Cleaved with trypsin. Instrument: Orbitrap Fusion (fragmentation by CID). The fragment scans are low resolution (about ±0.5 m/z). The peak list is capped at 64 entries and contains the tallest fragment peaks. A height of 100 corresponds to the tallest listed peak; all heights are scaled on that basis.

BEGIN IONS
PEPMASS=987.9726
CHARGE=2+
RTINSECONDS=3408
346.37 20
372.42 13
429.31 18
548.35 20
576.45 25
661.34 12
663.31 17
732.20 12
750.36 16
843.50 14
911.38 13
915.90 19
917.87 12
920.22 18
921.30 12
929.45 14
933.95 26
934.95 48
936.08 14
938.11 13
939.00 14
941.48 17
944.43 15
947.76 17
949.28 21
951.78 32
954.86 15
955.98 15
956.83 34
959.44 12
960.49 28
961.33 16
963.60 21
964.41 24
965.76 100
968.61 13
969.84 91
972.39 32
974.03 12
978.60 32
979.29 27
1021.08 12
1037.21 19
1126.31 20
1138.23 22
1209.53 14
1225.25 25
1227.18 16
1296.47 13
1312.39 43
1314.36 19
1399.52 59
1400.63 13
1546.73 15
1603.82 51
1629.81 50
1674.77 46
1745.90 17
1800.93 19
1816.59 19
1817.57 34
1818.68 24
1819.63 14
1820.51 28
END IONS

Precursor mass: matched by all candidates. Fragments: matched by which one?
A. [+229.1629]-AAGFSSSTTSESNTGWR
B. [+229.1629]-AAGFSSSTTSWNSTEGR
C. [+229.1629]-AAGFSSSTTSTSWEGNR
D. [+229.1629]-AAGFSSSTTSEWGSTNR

The peptide is [+229.1629]-AAGFSSSTTSTSWEGNR (C). b and y ions matched to peaks: 17 for A, 17 for B, 22 for C and 17 for D.

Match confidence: high, 99%
Annotation: [(661.34, "y5"), (1037.21, "y9"), (1138.23, "y10 +T"), (1225.25, "y11 +S"), (1312.39, "y12 +S"), (1399.52, "y13 +S"), (1546.73, "y14 +F"), (1603.82, "y15 +G"), (1674.77, "y16 +A"), (429.31, "b3 +[+229.1629]-AAG"), (576.45, "b4 +F"), (663.31, "b5 +S"), (750.36, "b6 +S"), (1126.31, "b10"), (1314.36, "b12 +TS"), (1629.81, "b14 +WE"), (1800.93, "b16 +GN"), (732.20, "b6-18"), (1209.53, "b11-18"), (1296.47, "b12-18"), (548.35, "a4"), (978.60, "p-18(2+)"), (1400.63, "y13 13C")]